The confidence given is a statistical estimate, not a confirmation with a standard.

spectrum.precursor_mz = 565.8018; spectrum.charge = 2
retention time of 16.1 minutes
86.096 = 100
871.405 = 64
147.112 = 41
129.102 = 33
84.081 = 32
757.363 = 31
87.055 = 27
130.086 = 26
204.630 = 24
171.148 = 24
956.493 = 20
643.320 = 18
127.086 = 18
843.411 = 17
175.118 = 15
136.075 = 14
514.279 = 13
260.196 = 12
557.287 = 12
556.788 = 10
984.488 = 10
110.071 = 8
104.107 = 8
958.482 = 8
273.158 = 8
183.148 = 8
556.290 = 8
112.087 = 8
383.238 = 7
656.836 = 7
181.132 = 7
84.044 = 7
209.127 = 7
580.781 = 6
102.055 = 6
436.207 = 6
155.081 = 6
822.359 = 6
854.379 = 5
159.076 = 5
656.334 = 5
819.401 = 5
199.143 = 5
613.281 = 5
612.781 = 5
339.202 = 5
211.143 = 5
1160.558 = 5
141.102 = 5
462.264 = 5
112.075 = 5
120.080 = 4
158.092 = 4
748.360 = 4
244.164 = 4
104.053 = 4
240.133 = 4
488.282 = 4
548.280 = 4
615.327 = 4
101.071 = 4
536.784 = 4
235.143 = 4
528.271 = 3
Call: [Acetyl]-RLAMENNIK
Estimated probability: 0.80
Competing matches: something else (0.20)
Precursor neutral mass: 1129.589 Da
Peak assignments: 147.112 y1; 260.196 y2; 488.282 y4; 748.360 y6; 819.401 y7; 383.238 b3; 514.279 b4; 643.320 b5; 757.363 b6; 871.405 b7; 436.207 b7++; 984.488 b8; 129.102 y1-H2O; 130.086 y1-NH3; 854.379 b7-NH3; 615.327 a5; 843.411 a7; 956.493 a8; 557.287 parent-NH3++; 84.044 imm. E-H2O; 84.081 imm. K-NH3; 86.096 imm. L/I; 87.055 imm. N; 102.055 imm. E; 104.053 imm. M; 112.087 imm. R-NH3

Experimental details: The sample originates from Mus musculus. Recorded for this sample: genotype: wild type; treatment: anti-DBT antibody pull-down. Peptides were generated by digestion with trypsin. These are HCD spectra acquired on Q Exactive.